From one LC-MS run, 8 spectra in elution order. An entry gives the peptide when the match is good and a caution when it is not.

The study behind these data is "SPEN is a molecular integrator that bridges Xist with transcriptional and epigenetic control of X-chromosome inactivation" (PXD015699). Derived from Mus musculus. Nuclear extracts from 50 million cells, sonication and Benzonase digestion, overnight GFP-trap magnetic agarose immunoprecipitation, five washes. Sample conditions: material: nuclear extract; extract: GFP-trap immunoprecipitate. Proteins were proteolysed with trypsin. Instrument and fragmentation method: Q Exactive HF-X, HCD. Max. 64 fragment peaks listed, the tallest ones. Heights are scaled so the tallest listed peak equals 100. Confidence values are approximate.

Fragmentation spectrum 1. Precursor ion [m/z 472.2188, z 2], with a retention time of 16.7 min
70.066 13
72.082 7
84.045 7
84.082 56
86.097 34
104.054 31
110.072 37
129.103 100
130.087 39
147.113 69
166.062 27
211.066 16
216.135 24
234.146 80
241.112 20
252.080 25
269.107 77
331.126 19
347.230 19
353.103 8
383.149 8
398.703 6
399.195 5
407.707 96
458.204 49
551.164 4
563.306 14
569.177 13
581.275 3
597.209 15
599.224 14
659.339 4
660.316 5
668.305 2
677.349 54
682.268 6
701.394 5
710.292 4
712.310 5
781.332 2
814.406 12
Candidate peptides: unknown

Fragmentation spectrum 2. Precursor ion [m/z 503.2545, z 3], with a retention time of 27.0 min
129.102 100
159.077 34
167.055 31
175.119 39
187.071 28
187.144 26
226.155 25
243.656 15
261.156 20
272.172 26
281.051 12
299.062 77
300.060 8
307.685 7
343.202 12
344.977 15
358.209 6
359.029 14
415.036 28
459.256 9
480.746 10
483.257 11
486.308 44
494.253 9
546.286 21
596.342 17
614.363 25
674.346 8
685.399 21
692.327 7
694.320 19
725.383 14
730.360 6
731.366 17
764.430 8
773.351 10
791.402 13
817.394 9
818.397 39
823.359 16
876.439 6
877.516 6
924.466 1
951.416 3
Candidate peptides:
1) KLS[Phospho]GDLEAGAPKNK: 0.90
Explained peaks:
* 129.10 = y1-H2O
* 486.31 = y4
* 614.36 = y6
* 685.40 = y7
* 261.16 = y2
* 694.32 = b6
* 596.34 = b6-H3PO4
* 823.36 = b7
* 243.66 = y4++
* 725.38 = b7-H3PO4
* 343.20 = y7++
* 483.26 = b5-H3PO4
* 307.69 = y6++
* 951.42 = b9

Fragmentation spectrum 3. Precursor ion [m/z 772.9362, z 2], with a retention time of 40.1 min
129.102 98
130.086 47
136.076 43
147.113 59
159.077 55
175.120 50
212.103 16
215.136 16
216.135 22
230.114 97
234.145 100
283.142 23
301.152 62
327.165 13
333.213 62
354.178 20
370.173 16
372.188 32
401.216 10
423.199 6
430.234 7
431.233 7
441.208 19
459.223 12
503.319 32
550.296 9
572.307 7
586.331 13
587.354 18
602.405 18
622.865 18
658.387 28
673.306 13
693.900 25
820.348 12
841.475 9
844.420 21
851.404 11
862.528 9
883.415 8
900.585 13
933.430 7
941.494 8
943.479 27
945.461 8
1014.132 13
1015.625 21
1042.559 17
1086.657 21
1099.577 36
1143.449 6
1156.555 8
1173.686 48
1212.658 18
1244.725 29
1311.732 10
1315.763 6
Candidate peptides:
1) SAAAASADKAVVGIVSK: 0.75
Explained peaks:
* 234.15 = y2
* 129.10 = y1-H2O
* 230.11 = b3
* 301.15 = b4
* 333.21 = y3
* 147.11 = y1
* 159.08 = b2
* 1173.69 = y12
* 130.09 = y1-NH3
* 1099.58 = b13
* 372.19 = b5
* 503.32 = y5
* 1244.73 = y13
* 658.39 = y14++
* 943.48 = b11
* 693.90 = y15++
* 283.14 = b4-H2O
* 216.14 = y2-H2O
* 1086.66 = y11
* 1015.63 = y10
* 844.42 = b10
* 354.18 = b5-H2O
* 441.21 = b6-H2O
* 622.87 = y13++
* 1212.66 = b14
* 587.35 = y12++
* 1042.56 = b12
* 212.10 = b3-H2O
* 900.59 = y9
* 459.22 = b6
* 1311.73 = b15
* 550.30 = b13++
* 1315.76 = y14

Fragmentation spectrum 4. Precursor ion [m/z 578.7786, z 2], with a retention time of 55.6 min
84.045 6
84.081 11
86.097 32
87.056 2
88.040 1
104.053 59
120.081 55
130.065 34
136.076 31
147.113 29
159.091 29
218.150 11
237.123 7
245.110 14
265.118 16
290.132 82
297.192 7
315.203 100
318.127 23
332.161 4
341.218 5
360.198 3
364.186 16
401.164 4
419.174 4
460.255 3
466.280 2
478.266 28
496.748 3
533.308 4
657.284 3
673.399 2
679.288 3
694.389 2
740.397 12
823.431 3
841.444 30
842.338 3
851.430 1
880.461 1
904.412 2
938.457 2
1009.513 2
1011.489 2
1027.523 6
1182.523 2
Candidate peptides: unassigned

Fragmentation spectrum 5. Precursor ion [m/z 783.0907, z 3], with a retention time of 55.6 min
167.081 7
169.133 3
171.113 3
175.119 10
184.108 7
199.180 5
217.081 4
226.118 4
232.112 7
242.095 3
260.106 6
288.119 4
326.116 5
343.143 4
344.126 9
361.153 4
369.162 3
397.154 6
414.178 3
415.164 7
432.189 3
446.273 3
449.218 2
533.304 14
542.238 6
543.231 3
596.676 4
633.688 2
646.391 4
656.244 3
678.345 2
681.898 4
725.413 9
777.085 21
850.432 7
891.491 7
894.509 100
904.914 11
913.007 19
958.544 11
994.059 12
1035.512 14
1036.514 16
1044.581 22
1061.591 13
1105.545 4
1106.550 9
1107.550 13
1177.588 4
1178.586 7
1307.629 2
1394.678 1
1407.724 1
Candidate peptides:
1) QMTAQPQLSGPVIRQPPTLQ[Deamidated]R: 0.45
2) QMTAQPQLSGPVIRQ[Deamidated]PPTLQR: 0.40
Explained peaks, taking the likeliest candidate:
* 894.51 = y16++
* 1044.58 = y19++
* 777.09 = precursor-H2O+++
* 994.06 = y18++
* 958.54 = y17++
* 175.12 = y1
* 725.41 = y13++
* 344.13 = b3-NH3
* 232.11 = a2
* 415.16 = b4-NH3
* 260.11 = b2
* 542.24 = b5-H2O
* 226.12 = int(QP)
* 681.90 = y12++
* 343.14 = b3-H2O
* 361.15 = b3
* 242.10 = b2-H2O
* 432.19 = b4
* 414.18 = b4-H2O

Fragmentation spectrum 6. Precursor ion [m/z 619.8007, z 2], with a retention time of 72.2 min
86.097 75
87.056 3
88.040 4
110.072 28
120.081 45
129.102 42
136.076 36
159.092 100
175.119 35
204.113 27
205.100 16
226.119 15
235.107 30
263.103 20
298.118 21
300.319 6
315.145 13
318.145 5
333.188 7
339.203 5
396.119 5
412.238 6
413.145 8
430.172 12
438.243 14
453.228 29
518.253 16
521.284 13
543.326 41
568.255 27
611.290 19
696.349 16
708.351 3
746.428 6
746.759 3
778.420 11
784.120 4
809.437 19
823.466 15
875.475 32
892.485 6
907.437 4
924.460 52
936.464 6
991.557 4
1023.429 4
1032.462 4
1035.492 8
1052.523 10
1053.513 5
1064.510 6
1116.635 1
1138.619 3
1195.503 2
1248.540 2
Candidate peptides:
1) WQDLKDFMR: 0.99
Explained peaks:
* 159.09 = Imm-W
* 86.10 = Imm-L/I
* 924.46 = y7
* 120.08 = Imm-F
* 175.12 = y1
* 235.11 = int(DF-CO)
* 453.23 = y3
* 568.26 = y4
* 298.12 = b2-NH3
* 263.10 = int(DF)
* 611.29 = precursor-NH3++
* 809.44 = y6
* 696.35 = y5
* 518.25 = y8-NH3++
* 315.15 = b2
* 430.17 = b3
* 1052.52 = y8
* 413.15 = b3-NH3
* 1035.49 = y8-NH3
* 88.04 = Imm-D
* 907.44 = y7-NH3

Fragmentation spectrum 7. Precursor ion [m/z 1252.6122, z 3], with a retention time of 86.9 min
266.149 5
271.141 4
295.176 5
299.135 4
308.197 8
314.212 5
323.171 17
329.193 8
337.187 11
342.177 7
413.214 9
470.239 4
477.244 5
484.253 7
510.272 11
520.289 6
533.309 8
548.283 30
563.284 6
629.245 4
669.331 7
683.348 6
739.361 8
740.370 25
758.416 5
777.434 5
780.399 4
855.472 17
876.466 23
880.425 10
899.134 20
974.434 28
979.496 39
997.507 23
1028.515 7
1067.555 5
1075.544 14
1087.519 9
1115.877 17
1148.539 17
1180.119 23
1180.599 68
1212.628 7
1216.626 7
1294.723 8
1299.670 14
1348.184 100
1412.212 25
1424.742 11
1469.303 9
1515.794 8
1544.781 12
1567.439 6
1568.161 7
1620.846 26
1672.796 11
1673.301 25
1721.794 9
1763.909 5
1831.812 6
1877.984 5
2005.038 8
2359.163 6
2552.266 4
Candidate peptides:
1) SLLPNSSQDELMEVEKSEQPLSQVLPSLS[Phospho]PEHK: 0.45
2) SLLPNSSQDELMEVEKSEQPLSQVLPS[Phospho]LSPEHK: 0.10
Explained peaks, taking the likeliest candidate:
* 974.43 = y8
* 1673.30 = y29++
* 876.47 = y8-H3PO4
* 1672.80 = b15
* 510.27 = y4
* 1087.52 = y9
* 1721.79 = y30++
* 413.21 = y3
* 314.21 = b3
* 2552.27 = b23-H2O

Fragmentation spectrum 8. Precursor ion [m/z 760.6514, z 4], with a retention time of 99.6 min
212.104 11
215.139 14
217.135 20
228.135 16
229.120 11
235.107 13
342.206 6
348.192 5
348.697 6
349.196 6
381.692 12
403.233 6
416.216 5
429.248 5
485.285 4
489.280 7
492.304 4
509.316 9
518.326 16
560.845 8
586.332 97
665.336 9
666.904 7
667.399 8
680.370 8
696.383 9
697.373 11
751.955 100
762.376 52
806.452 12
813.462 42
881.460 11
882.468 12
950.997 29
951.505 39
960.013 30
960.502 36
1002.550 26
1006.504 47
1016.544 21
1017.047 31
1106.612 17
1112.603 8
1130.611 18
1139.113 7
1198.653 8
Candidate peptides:
1) LNVLREYLERELTMASLPFPFDVER with an M+2 precursor: 0.75
2) LN[Deamidated]VLREYLERELTMASLPFPFDVER with an M+1 precursor: 0.10
Explained peaks, taking the likeliest candidate:
* 762.38 = y6
* 1006.50 = y8
* 951.51 = b16-NH3++
* 1017.05 = b17++ M+1
* 960.01 = b16++
* 951.00 = b16-H2O++
* 1016.54 = b17++
* 1130.61 = b9
* 228.14 = b2
* 806.45 = b13-H2O++
* 381.69 = y6++
* 665.34 = y5
* 1112.60 = b9-H2O
* 403.23 = y3